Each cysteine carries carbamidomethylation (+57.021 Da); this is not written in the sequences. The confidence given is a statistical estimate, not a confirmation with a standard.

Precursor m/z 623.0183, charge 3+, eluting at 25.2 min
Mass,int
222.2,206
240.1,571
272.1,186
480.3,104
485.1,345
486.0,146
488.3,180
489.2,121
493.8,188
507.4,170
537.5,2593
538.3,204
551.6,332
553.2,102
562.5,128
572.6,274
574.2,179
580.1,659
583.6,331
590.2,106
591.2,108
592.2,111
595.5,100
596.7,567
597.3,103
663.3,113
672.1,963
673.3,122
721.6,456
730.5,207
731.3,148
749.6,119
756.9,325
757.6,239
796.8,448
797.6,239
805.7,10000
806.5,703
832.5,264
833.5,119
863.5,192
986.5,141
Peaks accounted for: 730.5 -> y6; 551.6 -> y9²⁺; 672.1 -> y11²⁺; 721.6 -> y12²⁺; 756.9 -> y13²⁺; 805.7 -> y14²⁺; 537.5 -> y14³⁺; 580.1 -> y15³⁺; 240.1 -> b2-H2O
Potential peptides:
  EKPAVLKDQQGQELKR - 99%
Share of listed intensity explained: 70%
Bond coverage: 7 of 15
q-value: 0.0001
Source protein: Oxidation resistance protein 1 (Oxr1, Q4KMM3)
Protein positions: 471-486
Species: Mus musculus
Stretches of unproven order: L6-K7, D8-Q10, G11-R16

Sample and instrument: The study covers Mus musculus and Rattus norvegicus. Recorded for this sample: material: brain membrane fraction; genotype: NRX3 knockout; treatment: affinity purification with anti-NRX3; method: Orbitrap Elite, CID top10. Proteolysis was carried out with trypsin. Fragmentation | CID. Fragment masses are of low resolution, good to about 0.5 m/z.